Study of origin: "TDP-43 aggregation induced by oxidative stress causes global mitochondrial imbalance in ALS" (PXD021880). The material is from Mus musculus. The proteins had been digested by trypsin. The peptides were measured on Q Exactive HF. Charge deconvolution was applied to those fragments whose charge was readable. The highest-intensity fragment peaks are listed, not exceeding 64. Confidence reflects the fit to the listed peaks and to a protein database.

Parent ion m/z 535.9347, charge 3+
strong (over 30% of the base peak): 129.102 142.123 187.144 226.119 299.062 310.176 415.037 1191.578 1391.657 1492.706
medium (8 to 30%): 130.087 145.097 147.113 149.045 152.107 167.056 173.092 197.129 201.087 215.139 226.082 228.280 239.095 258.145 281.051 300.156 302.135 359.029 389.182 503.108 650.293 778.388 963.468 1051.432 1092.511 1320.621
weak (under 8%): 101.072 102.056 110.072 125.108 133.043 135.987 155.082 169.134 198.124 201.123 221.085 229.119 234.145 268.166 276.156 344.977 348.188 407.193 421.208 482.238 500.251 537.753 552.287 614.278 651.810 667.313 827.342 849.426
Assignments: imm(Q) = 101.07, imm(E) = 102.06, y1-H2O = 129.10, y1-NH3 = 130.09, y1 = 147.11, a2 = 187.14, b2-H2O = 197.13, b2 = 215.14, y2 = 234.15, b3-H2O = 268.17, internal-AEV = 300.16, internal-TAE = 302.14, y3 = 348.19, y8^2 = 482.24, y9-H2O^2 = 537.75, y5 = 650.29, y11-H2O^2 = 651.81, y6 = 778.39, y7 = 849.43, y8 = 963.47, y9 = 1092.51, y10 = 1191.58, y11 = 1320.62, y12 = 1391.66, y13 = 1492.71
ID: LTAEVENAKC[Propionamide]QNSK
Confidence: 0.75
Other candidates: something else, 0.25